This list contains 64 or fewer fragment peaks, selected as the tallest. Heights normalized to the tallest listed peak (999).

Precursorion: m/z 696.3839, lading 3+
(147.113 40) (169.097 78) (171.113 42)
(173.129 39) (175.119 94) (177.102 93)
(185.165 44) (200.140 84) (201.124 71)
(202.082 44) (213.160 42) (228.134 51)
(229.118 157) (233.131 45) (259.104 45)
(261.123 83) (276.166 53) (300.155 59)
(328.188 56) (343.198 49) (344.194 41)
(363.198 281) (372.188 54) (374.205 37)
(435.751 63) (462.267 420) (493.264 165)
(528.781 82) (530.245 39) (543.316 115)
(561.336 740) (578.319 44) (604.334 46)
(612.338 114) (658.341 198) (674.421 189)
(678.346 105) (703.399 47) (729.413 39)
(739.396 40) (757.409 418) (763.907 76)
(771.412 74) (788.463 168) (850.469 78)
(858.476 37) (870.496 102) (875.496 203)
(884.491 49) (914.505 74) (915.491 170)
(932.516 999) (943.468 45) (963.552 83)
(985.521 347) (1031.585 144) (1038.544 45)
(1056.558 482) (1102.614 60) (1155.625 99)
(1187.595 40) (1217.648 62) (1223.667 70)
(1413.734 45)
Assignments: y1 = 175.119; y2 = 276.166; y3 = 363.198; y4 = 462.267; y5 = 561.336; y6 = 674.421; y7 = 788.463; y8 = 875.496; y9 = 932.516; y10 = 1031.585; y11 = 1102.614; y12 = 1217.648; b3 = 343.198; b5 = 543.316; b6 = 658.341; b7 = 757.409; b8 = 870.496; b8^2 = 435.751; b9 = 985.521; b9^2 = 493.264; b10 = 1056.558; b10^2 = 528.781; b11 = 1155.625; b11^2 = 578.319; b14 = 1413.734; b15^2 = 763.907; y8-NH3 = 858.476; y9-H2O = 914.505; y9-NH3 = 915.491; b7-H2O = 739.396; b10-H2O = 1038.544; a7 = 729.413; int(AV) = 171.113; int(SI-CO) = 173.129; int(VL-CO) = 185.165; int(NI-CO) = 200.140; int(SI) = 201.124; int(SN) = 202.082; int(VL) = 213.160; int(NI) = 228.134; int(ID) = 229.118; int(GSN) = 259.104; int(LDA) = 300.155; int(IDV) = 328.188; int(GSNI) = 372.188
ID: KVDSIDVLDAVGSNIVVSTR
Est. probability: 99%
Precursor error: +1.4 ppm
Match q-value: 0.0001
From protein: NADH-ubiquinone oxidoreductase 75 kDa subunit, mitochondrial (PSYICH_LOCUS8781, A0A9P0D0V9)
Residues: 256-275
Protein's organism: Psylliodes chrysocephalus
Precursor neutral mass: 2086.130 Da
Order not fixed by the main ion series: K1-D3, S4-I5

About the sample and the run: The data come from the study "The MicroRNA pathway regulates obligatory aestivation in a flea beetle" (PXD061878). The sample material stems from Psylliodes chrysocephalus. Conditions of this sample: material: whole body, adult females (pool of 4). The peptides result from digestion with trypsin. MS/MS on Q Exactive, fragmentation by HCD.